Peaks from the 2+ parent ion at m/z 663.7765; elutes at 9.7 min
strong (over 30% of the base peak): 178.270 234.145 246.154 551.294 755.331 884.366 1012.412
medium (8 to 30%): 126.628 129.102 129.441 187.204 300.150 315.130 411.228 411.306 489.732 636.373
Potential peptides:
  AGGEQESSMSESK, very likely, 90%
PTMs: none
Elemental formula: C50H83N15O25S
Mass error: -1.6 ppm
Explained intensity: 37%
Bonds covered: 4 of 12
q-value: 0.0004
Source protein: NK-tumor recognition protein (Nktr, P30415)
Location: 1166-1178
Order not shown by the fragments: A1-E4, S7-E11, S12-K13
Labelled peaks: 129.102 -> y1-H2O, 234.145 -> y2, 315.130 -> b4, 755.331 -> y7, 884.366 -> y8

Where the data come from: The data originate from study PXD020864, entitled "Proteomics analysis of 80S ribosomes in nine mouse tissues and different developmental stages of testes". The material is from Mus musculus. The sample: material: testis; time: 4 weeks postnatal; extract: 80S ribosome (monosome) proteins. Peptides were produced with trypsin as the protease. MS/MS on Orbitrap Fusion Lumos, fragmentation by HCD.